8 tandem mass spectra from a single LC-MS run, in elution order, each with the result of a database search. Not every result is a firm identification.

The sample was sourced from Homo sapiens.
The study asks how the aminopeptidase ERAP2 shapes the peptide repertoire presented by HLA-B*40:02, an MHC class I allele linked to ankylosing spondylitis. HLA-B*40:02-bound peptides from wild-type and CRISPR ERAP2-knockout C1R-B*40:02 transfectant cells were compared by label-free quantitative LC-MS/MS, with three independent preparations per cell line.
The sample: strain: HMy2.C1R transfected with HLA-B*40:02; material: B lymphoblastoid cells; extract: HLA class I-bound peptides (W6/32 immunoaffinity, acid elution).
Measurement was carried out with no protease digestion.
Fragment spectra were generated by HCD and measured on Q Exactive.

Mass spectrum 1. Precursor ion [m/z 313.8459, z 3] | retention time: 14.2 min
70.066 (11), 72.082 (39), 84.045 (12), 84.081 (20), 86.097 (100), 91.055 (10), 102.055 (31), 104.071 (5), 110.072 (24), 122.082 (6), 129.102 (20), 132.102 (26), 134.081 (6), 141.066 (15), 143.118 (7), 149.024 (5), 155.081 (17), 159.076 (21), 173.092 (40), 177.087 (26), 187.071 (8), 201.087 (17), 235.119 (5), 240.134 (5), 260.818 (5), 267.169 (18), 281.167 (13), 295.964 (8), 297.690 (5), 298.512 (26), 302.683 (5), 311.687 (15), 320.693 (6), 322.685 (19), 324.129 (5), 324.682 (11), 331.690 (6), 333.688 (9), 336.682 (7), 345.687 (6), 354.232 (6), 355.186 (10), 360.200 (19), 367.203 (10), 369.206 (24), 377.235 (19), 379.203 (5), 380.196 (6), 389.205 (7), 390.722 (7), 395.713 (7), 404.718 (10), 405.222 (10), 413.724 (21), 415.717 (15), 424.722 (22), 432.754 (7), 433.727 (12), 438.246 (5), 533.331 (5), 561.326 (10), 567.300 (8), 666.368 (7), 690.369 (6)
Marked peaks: 132.102 (y1 +L) | 377.235 (y6 2+) | 187.071 (b2 +GE) | 324.129 (b3 +H) | 355.186 (b6 2+ +KEK) | 404.718 (b7 2+ +V) | 432.754 (y7-H2O 2+) | 395.713 (b7-H2O 2+) | 159.076 (a2) | 72.082 (imm V) | 84.045 (imm E-H2O) | 84.081 (imm K-NH3) | 86.097 (imm L/I) | 102.055 (imm E) | 110.072 (imm H) | 405.222 (b7 2+ isotope)
Rank 1: GEHKEKVL
Confidence in the match: 0.90

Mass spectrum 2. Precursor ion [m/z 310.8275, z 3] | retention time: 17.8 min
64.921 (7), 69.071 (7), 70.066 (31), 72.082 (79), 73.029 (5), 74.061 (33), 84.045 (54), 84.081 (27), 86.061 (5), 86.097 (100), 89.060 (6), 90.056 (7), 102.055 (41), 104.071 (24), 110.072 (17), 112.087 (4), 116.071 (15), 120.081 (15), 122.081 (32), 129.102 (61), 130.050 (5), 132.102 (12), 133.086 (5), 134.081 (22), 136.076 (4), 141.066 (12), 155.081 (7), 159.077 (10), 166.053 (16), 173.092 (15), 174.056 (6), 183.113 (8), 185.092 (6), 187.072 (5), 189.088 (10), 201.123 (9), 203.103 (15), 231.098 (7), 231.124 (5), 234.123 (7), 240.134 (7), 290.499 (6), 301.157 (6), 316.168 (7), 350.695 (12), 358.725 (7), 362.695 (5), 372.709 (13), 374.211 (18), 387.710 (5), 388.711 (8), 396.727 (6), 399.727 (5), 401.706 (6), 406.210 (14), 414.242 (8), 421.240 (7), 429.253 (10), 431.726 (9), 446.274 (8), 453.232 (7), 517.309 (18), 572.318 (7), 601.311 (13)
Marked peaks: 166.053 (y1 +M(ox)) | 601.311 (y5) | 301.157 (y5 2+) | 350.695 (y6 2+ +V) | 231.098 (b2 +TE) | 406.210 (y7-H2O 2+) | 374.211 (b7-H2O 2+) | 74.061 (a1) | 203.103 (a2) | 72.082 (imm V) | 84.045 (imm E-H2O) | 84.081 (imm K-NH3) | 86.097 (imm L/I) | 102.055 (imm E) | 110.072 (imm H)
Rank 1: TEVGKHIM(ox)
Confidence in the match: 0.75
Also possible: something unlisted - 0.25

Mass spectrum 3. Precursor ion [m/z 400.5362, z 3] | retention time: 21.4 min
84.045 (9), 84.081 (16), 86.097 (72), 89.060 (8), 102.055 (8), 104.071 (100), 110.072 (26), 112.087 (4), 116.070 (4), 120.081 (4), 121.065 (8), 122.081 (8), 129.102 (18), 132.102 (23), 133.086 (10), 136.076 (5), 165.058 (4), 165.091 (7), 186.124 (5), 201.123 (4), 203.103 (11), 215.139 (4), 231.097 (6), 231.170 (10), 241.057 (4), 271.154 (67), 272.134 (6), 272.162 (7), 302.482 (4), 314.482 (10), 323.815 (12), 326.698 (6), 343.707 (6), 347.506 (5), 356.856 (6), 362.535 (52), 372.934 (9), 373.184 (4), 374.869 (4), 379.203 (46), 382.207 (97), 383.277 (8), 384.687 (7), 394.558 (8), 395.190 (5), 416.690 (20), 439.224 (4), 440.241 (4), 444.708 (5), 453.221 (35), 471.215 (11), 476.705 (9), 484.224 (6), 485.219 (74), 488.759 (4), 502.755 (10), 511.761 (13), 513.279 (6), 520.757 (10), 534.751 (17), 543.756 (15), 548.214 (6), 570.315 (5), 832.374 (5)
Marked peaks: 132.102 (y1 +L) | 231.170 (y2 +V) | 326.698 (y5 2+ +QRH) | 272.134 (b2 +RD) | 548.214 (b4 +M(ox)E) | 832.374 (b6 +QR) | 416.690 (b6 2+) | 485.219 (b7 2+ +H) | 534.751 (b8 2+ +V) | 476.705 (b7-NH3 2+) | 379.203 (parent-CH4SO 3+) | 84.045 (imm E-H2O) | 86.097 (imm L/I) | 102.055 (imm E) | 110.072 (imm H) | 112.087 (imm R-NH3)
Rank 1: RDM(ox)EQRHVL
Confidence in the match: 0.99

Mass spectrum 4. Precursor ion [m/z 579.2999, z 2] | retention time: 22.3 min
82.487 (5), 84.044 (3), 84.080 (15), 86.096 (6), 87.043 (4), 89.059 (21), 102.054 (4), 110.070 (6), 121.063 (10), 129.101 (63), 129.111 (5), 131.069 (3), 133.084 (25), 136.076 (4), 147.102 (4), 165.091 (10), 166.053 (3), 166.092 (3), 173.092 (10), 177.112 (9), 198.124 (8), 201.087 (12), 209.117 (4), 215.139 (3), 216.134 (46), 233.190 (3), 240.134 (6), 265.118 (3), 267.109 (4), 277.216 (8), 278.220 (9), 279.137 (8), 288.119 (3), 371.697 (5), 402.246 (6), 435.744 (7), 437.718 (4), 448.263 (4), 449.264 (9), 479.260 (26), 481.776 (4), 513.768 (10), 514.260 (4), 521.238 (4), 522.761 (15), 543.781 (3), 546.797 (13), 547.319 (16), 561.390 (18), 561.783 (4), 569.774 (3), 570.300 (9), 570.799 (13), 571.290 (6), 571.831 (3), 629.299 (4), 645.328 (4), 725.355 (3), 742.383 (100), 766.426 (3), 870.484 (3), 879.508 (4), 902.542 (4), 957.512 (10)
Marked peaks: 402.246 (y3 +NRL) | 645.328 (y5 +NE) | 742.383 (y6 +P) | 371.697 (y6 2+) | 870.484 (y7 +K) | 435.744 (y7 2+) | 957.512 (y8 +S) | 479.260 (y8 2+) | 543.781 (y9 2+ +E) | 201.087 (b2 +AE) | 288.119 (b3 +S) | 514.260 (y4-NH3) | 725.355 (y6-NH3) | 173.092 (a2) | 570.300 (parent-H2O 2+) | 84.044 (imm E-H2O) | 84.080 (imm K-NH3) | 86.096 (imm L/I) | 102.054 (imm E)
Rank 1: AESKPNENRL
Confidence in the match: 0.99

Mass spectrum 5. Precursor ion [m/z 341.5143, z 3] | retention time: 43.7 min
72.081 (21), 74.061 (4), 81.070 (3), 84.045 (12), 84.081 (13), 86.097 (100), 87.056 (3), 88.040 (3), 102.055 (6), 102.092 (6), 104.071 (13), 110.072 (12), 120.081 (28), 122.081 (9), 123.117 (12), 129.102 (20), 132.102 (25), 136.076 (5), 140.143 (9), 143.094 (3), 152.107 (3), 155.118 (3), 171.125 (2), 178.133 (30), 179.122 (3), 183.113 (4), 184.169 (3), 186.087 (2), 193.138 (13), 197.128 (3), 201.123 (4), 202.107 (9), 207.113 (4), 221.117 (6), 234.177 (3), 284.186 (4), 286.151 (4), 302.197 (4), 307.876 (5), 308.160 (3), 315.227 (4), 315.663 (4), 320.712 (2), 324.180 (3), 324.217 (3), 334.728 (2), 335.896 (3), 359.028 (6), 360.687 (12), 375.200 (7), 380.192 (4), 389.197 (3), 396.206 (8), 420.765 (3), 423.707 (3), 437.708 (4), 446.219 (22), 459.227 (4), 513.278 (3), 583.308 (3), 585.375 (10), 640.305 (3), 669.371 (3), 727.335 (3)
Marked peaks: 132.102 (y1 +L) | 286.151 (b2 +RE) | 315.663 (b5 2+ +KES) | 389.197 (b6 2+ +F) | 446.219 (b7 2+ +N) | 375.200 (y3-H2O) | 380.192 (b6-H2O 2+) | 437.708 (b7-NH3 2+) | 84.045 (imm E-H2O) | 84.081 (imm K-NH3) | 86.097 (imm L/I) | 87.056 (imm N) | 102.055 (imm E) | 120.081 (imm F)
Rank 1: REKESFNL
Confidence in the match: 0.90

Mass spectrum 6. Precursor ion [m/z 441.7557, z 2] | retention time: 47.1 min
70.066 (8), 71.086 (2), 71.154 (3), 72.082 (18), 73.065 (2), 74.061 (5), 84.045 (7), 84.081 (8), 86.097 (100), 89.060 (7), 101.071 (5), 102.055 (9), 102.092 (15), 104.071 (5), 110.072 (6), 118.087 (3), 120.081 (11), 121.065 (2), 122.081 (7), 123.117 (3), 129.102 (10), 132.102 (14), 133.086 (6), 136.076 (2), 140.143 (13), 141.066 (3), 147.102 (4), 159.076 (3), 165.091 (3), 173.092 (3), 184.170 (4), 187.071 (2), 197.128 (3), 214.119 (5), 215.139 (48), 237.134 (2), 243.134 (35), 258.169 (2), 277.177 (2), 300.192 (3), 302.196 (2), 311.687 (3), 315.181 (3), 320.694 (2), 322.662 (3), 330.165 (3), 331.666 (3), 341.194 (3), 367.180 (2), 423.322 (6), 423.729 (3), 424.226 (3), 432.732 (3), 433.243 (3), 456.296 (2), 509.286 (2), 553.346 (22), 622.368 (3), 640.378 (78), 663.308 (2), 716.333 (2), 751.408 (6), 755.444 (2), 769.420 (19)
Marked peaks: 132.102 (y1 +L) | 300.192 (y3 +PA) | 456.296 (y4 +R) | 553.346 (y5 +P) | 277.177 (y5 2+) | 640.378 (y6 +S) | 320.694 (y6 2+) | 769.420 (y7 +E) | 243.134 (b2 +LE) | 330.165 (b3 +S) | 751.408 (b7) | 622.368 (y6-H2O) | 311.687 (y6-H2O 2+) | 215.139 (a2) | 433.243 (parent-NH3 2+) | 341.194 (internal SPR) | 70.066 (imm P) | 84.045 (imm E-H2O) | 86.097 (imm L/I) | 102.055 (imm E)
Rank 1: LESPRPAL
Confidence in the match: 0.99

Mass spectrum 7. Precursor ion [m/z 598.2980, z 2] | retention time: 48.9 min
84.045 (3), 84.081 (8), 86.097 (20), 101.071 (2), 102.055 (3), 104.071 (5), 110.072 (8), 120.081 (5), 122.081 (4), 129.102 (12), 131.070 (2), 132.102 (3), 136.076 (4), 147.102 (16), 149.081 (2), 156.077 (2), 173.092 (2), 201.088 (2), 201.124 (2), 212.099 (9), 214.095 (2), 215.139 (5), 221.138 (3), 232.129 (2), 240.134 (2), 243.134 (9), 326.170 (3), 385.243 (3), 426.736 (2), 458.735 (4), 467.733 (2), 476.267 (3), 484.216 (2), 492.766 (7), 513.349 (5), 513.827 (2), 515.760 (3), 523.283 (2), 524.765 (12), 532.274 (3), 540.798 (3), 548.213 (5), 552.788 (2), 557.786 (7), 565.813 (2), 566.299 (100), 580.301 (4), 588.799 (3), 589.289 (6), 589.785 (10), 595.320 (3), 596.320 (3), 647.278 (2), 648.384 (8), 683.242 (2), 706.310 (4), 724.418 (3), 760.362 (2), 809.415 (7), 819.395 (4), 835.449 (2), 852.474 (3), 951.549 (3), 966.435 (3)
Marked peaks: 648.384 (y5) | 548.213 (b4) | 647.278 (b5 +V) | 760.362 (b6 +I) | 458.735 (b7 2+ +R) | 515.760 (b8 2+ +N) | 484.216 (b4-CH4SO) | 566.299 (parent-CH4SO 2+) | 589.289 (parent-H2O 2+) | 589.785 (parent-NH3 2+) | 84.045 (imm E-H2O) | 86.097 (imm L/I) | 102.055 (imm E) | 120.081 (imm F)
Rank 1: REM(ox)DVIRNF
Confidence in the match: 0.99

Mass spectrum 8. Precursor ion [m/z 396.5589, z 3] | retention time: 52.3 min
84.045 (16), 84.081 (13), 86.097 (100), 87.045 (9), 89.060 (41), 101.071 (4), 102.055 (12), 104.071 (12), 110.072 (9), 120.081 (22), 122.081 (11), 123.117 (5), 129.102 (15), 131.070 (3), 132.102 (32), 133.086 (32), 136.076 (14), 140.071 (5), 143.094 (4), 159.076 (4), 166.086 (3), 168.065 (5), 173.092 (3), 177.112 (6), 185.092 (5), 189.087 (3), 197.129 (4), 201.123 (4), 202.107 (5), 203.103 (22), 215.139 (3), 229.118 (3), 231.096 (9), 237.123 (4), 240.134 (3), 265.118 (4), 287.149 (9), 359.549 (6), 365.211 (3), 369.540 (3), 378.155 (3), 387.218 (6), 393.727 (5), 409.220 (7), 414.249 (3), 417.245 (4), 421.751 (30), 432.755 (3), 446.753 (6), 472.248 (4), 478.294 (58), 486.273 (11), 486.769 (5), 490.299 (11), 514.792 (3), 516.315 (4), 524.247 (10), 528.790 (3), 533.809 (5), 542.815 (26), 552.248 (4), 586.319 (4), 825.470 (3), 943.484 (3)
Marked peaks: 132.102 (y1 +L) | 189.087 (b2 +TS) | 287.149 (b5 2+ +VRE) | 943.484 (b9) | 472.248 (b9 2+) | 528.790 (b10 2+ +L) | 84.045 (imm E-H2O) | 86.097 (imm L/I) | 102.055 (imm E)
Rank 1: TSVREAAVELL
Confidence in the match: 0.55
Also possible: REKATEVELL - 0.05; something unlisted - 0.40
Another sequence also explains some of the peaks.